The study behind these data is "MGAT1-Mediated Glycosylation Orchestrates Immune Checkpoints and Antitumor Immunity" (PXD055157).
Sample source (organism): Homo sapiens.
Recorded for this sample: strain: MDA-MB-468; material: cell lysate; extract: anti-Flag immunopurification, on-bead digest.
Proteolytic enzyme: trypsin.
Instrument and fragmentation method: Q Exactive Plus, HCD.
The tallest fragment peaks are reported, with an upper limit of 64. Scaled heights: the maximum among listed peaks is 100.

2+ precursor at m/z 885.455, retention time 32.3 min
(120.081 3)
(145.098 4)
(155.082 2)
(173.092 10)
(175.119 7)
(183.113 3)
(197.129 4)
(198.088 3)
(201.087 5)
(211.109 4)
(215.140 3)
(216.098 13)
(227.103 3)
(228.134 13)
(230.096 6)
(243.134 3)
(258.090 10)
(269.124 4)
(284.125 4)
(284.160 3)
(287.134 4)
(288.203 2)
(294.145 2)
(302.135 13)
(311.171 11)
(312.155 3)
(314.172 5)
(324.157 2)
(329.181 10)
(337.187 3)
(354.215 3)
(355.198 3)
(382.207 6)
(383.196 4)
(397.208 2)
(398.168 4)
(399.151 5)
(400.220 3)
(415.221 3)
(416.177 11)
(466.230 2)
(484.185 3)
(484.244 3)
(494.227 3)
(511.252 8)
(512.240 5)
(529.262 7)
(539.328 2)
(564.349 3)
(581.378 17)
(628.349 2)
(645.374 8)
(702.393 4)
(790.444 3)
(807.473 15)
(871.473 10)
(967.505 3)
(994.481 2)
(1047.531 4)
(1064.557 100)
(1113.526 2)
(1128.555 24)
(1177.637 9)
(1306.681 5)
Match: LNTAEIPC(+57.02)PEPIM(+15.99)LR
Estimated confidence: 0.99
Intensity explained: 72%
Bond coverage: 9 of 14
Source protein: Serine/threonine-protein kinase RIO1 (RIOK1, Q9BRS2)
Location: 257-271
Taxon: Homo sapiens
Measured neutral mass: 1768.895 Da
Annotated peaks: {"y1 +R": 175.119, "y2 +L": 288.203, "y5 +PIM(+15.99)": 645.374, "y7 +PE": 871.473, "y9 +PC(+57.02)": 1128.555, "b2 +LN": 228.134, "b3 +T": 329.181, "b4 +A": 400.220, "b5 +E": 529.262, "y5-CH4SO": 581.378, "y5-NH3": 628.349, "y7-CH4SO": 807.473, "y8-CH4SO": 967.505, "y9-CH4SO": 1064.557, "y10-CH4SO": 1177.637, "y11-CH4SO": 1306.681, "b2-NH3": 211.109, "b3-H2O": 311.171, "b3-NH3": 312.155, "b4-H2O": 382.207, "b4-NH3": 383.196, "b5-H2O": 511.252, "b5-NH3": 512.240, "internal NTA-H2O": 269.124, "internal TAE-H2O": 284.125, "internal NTA": 287.134, "internal TAE": 302.135, "internal AEI": 314.172, "internal PEP": 324.157, "internal TAEI": 415.221, "internal NTAE": 416.177, "internal PC(+57.02)PE": 484.185}